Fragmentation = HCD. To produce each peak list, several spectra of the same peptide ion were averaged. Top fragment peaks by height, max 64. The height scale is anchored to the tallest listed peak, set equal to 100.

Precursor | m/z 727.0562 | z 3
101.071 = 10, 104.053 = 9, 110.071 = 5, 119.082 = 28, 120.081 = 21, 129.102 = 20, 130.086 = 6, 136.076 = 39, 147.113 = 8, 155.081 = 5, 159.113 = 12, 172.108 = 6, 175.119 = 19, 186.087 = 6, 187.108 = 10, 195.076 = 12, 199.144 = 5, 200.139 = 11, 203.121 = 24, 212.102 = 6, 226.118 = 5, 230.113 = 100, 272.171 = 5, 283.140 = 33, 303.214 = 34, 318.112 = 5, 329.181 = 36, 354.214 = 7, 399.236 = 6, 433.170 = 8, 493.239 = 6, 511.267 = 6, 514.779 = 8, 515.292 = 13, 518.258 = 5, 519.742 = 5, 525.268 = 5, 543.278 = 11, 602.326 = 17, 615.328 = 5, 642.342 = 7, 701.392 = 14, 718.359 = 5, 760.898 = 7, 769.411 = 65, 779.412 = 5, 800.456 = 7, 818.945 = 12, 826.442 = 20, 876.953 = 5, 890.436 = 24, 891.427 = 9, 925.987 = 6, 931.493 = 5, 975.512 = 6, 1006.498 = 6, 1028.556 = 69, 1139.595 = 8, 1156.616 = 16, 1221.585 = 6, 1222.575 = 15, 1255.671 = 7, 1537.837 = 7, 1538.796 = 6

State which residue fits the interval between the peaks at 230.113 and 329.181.
Subtraction gives 99.068, which matches the residue mass of valine (V) (99.068).

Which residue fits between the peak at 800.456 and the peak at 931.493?
For a gap of 131.037, the match is methionine (M), with residue mass 131.040.

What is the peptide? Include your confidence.
TQVVDVPGQVQPMVVSPDKR, 99%

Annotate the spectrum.
175.12 y1; 303.21 y2; 515.29 y4; 602.33 y5; 701.39 y6; 800.46 y7; 931.49 y8; 1028.56 y9; 514.78 y9^2; 1156.62 y10; 1255.67 y11; 1537.84 y14; 769.41 y14^2; 818.95 y15^2; 925.99 y17^2; 975.51 y18^2; 230.11 b2; 329.18 b3; 543.28 b5; 642.34 b6; 1139.60 y10-NH3; 760.90 y14-NH3^2; 212.10 b2-H2O; 525.27 b5-H2O; 155.08 int. PG; 159.11 int. VS-CO; 186.09 int. GQ; 187.11 int. VS; 199.14 int. VV; 226.12 int. QP; 283.14 int. PGQ; 101.07 Q immonium; 104.05 M immonium

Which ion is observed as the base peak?
That's b2 at m/z 230.113, in other words the first 2 residues (TQ), charge 1+.